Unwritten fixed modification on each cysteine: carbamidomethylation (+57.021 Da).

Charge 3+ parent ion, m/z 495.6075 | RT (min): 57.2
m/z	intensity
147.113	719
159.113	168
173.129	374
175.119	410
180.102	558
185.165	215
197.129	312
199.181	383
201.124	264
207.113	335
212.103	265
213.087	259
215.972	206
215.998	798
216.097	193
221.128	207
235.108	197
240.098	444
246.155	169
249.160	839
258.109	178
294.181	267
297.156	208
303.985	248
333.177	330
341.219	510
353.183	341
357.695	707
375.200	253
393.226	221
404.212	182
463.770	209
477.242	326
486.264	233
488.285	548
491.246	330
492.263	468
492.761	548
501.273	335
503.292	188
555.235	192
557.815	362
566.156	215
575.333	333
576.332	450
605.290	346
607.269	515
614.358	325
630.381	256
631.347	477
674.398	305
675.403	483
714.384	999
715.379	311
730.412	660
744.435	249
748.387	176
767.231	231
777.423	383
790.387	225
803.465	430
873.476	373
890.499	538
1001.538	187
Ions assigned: 147.113 y1, 240.098 b2-H2O, 258.109 b2, 353.183 b3-H2O, 486.264 y4-NH3, 492.263 y8-H2O²⁺, 492.761 y8-NH3²⁺, 501.273 y8²⁺, 503.292 y4, 557.815 y9²⁺, 614.358 y10²⁺, 631.347 y5, 744.435 y6, 873.476 y7, 1001.538 y8
Proposed sequence: EQLIQELQEARK
Estimated confidence: almost certain, 99%
Mods: none; Molecular formula: C63H109N19O22; Monoisotopic mass: 1483.7995 Da; Precursor error: +0.8 ppm; Intensity explained: 24%; Backbone bonds with an ion: 8 of 11; Taxon: Bos taurus

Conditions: Source organism: Bos taurus. Cleaved with trypsin. How were the spectra acquired? On Q Exactive, using HCD.